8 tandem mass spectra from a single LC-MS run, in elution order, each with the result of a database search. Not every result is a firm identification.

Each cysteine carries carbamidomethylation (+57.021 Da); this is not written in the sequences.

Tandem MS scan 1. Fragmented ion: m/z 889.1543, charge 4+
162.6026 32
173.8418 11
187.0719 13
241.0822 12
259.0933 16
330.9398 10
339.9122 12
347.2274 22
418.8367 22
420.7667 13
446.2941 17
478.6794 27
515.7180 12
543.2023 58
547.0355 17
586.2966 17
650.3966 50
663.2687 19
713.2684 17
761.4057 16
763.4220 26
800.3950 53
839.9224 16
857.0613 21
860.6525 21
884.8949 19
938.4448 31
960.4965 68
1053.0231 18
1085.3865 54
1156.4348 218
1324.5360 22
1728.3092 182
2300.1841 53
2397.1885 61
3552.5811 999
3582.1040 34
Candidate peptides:
1. DACTHQNEEAPALSQKEDITEKS(ph)QSTEVSIK [70%]
2. DACTHQNEEAPALS(ph)QKEDITEKSQSTEVSIK [10%]
3. DACTHQNEEAPALSQKEDIT(ph)EKSQSTEVSIK [5%]
4. something else [15%]
Positional isomers that this scan does not fully resolve.
Peak assignments under the best match:
- b10, 1156.43
- y9-H3PO4, 960.50
- b9 2+, 543.20
- b9, 1085.39
- y21-H3PO4, 2300.18
- b8 2+, 478.68
- y7, 763.42
- b12, 1324.54
- y3, 347.23
- precursor-NH3 4+, 884.89
- y4, 446.29
- b6, 713.27
- b2, 187.07

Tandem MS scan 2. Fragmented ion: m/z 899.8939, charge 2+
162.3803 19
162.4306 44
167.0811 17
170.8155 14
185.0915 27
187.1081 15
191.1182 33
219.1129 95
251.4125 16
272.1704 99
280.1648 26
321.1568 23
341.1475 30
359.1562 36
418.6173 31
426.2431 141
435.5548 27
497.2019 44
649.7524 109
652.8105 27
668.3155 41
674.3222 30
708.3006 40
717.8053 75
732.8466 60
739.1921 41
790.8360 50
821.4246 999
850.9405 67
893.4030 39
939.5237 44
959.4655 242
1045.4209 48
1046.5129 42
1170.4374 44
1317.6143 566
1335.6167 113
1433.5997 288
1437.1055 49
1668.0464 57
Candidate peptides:
1. FAFPSSSSS(ph)PPNSPGPR [45%]
2. FAFPSSS(ph)SSPPNSPGPR [15%]
3. FAFPSS(ph)SSSPPNSPGPR [10%]
4. FAFPSSSS(ph)SPPNSPGPR [10%]
5. something else [20%]
Positional isomers that this scan does not fully resolve.
Peak assignments under the best match:
- y8, 821.42
- y14, 1433.60
- y4, 426.24
- y14-H3PO4, 1335.62
- y2, 272.17
- b2, 219.11
- y15 2+, 790.84
- y14-H3PO4 2+, 668.32
- y14-H2O 2+, 708.30
- internal-PSSS, 359.16
- a2, 191.12
- internal-PS, 185.09
- internal-PS-H2O, 167.08

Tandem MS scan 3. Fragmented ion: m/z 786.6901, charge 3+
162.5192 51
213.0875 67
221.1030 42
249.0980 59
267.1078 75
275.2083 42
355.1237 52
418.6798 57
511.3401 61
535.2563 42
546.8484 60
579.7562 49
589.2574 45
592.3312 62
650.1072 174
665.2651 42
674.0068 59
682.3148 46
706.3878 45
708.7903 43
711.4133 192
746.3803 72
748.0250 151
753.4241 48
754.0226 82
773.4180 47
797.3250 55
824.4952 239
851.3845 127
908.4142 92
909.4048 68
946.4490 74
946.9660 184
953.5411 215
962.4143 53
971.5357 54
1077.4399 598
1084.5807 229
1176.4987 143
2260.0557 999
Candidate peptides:
1. (ac)-S(ph)EKDTETFDVMELAEHVKK [85%]
2. (ac)-SEKDTET(ph)FDVMELAEHVKK [5%]
Positional isomers that this scan does not fully resolve.
PTMs: acetylation on the N-terminus and phosphorylation on S1
Formula: C98H157N24O39PS
Mass error: -0.6 ppm
Peak assignments under the best match:
- b9-H3PO4, 1077.44
- y7, 824.50
- y9, 1084.58
- y8, 953.54
- y6, 711.41
- b10-H3PO4, 1176.50
- precursor-H3PO4 3+, 754.02
- internal-EH, 267.11
- y16 2+, 946.45
- y10 2+, 592.33
- y4, 511.34
- y17 3+, 674.01
- internal-EH-H2O, 249.10
- b8-H3PO4, 962.41
- y2, 275.21

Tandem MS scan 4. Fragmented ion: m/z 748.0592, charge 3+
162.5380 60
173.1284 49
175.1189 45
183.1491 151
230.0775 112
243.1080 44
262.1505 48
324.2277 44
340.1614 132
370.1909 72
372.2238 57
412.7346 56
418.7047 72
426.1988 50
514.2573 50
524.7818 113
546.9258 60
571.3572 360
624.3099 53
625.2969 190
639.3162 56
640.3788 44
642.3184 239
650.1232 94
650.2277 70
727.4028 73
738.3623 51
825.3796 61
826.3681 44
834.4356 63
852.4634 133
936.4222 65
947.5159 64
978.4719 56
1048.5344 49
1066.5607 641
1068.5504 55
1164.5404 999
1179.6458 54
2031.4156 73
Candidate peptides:
1. QASLNQPIILPNQSS(ph)PVLSR [98%]
PTMs: phosphorylation on S15
Formula: C94H161N28O33P
Mass error: +1.7 ppm
Peak assignments:
- y10, 1164.54
- y10-H3PO4, 1066.56
- y5, 571.36
- b6, 642.32
- b6-NH3, 625.30
- b8, 852.46
- internal-NQP, 340.16
- y7-H3PO4, 727.40
- y8-NH3, 936.42
- b9-H2O, 947.52
- b8-H2O, 834.44
- y7, 825.38
- y11 2+, 639.32
- y11-H3PO4, 1179.65
- b6-H2O, 624.31
- y6, 738.36
- b5, 514.26
- y19-H2O 2+, 1048.53
- y2, 262.15
- y1, 175.12
- internal-NQ, 243.11
- internal-PII, 324.23
- y6-H3PO4, 640.38

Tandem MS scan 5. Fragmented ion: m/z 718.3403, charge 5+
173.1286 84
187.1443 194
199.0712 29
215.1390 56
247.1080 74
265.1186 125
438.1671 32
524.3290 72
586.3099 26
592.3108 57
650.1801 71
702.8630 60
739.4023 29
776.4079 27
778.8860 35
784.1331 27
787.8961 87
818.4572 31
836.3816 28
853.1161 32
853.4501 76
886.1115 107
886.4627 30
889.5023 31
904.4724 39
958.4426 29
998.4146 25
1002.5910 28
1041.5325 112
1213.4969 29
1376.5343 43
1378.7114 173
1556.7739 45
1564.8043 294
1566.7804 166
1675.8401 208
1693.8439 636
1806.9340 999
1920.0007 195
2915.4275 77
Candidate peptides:
1. EYYSEADASHCINQILESVSHIHQHDIVHR [90%]
PTMs: only the fixed ones
Formula: C154H231N47O51S
Mass error: +0.1 ppm
Peak assignments:
- y15, 1806.93
- y14, 1693.84
- y13, 1564.80
- y14-H2O, 1675.84
- y16, 1920.00
- y11, 1378.71
- a2, 265.12
- y8, 1041.53
- y4, 524.33
- y7, 904.47
- b3-H2O, 438.17
- y7-H2O, 886.46
- y6, 776.41

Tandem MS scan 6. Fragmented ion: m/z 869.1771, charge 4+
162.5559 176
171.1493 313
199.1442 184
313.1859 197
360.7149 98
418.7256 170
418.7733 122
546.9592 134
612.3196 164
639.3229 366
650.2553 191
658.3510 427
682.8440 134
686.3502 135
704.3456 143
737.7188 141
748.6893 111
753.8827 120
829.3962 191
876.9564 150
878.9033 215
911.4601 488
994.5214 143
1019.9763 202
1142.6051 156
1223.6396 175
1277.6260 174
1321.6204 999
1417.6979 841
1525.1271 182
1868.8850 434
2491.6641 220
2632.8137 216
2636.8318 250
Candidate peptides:
1. VVEQELAHSVNASAAVLSEAFPSKPSS(ph)PEGLSR [75%]
2. VVEQELAHSVNASAAVLSEAFPSKPS(ph)SPEGLSR [15%]
Positional isomers that this scan does not fully resolve.
Peak assignments under the best match:
- y12, 1321.62
- b14-H2O, 1417.70
- y9-H3PO4, 911.46
- y17, 1868.89
- y6, 658.35
- b12 2+, 639.32
- a2, 171.15
- y19 2+, 1019.98
- internal-PSK, 313.19
- y16-H3PO4 2+, 829.40
- b2, 199.14
- y12-H3PO4, 1223.64
- b12, 1277.63
- y12-H3PO4 2+, 612.32
- b20-H2O 2+, 994.52
- b13 2+, 682.84
- b15 2+, 753.88

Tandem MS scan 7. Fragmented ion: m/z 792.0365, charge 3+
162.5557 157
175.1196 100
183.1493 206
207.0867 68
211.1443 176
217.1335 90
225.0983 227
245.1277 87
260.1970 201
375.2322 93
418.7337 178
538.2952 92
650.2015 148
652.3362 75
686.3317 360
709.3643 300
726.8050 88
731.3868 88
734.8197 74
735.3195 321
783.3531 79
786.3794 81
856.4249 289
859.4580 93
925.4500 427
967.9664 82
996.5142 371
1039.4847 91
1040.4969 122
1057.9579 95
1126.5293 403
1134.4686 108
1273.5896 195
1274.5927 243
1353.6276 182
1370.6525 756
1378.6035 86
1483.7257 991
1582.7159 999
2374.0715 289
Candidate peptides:
1. HSTDVSSYQEMIHQLENDLK [90%]
PTMs: none
Formula: C100H156N28O37S
Mass error: -1.3 ppm
Peak assignments:
- y8, 996.51
- b2, 225.10
- y2, 260.20
- b10, 1134.47
- b18 2+, 1057.96
- y7, 859.46
- y6, 731.39
- b12, 1378.60
- b2-H2O, 207.09

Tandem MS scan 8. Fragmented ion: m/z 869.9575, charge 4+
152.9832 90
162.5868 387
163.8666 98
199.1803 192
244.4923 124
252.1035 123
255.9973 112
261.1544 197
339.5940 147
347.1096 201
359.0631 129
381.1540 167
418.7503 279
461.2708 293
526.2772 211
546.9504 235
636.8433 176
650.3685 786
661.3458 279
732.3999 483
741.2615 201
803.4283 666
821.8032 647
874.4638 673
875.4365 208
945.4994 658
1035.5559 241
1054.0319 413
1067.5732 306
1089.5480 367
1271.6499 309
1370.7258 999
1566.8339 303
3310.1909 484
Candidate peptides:
1. ILSDVTHSTIFGVPVSKS(ph)TQLLQAAAAEASLNK [40%]
2. ILSDVTHSTIFGVPVS(ph)KSTQLLQAAAAEASLNK [40%]
3. ILSDVTHSTIFGVPVSKST(ph)QLLQAAAAEASLNK [10%]
Positional isomers that this scan does not fully resolve.
Peak assignments under the best match:
- b13, 1370.73
- y13 2+, 650.37
- y9, 874.46
- y8, 803.43
- y10, 945.50
- y7, 732.40
- y20 2+, 1054.03
- b20 2+, 1089.55
- b12, 1271.65
- b10, 1067.57
- b15, 1566.83
- y4, 461.27
- y6, 661.35
- y2, 261.15
- a2, 199.18

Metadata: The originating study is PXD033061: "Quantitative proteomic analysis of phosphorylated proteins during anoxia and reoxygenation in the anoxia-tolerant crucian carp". The sample was taken from Carassius carassius. Experimental condition: material: brain; extract: phosphopeptides (TiO2 enrichment). Protease: trypsin. Instrument | Q Exactive.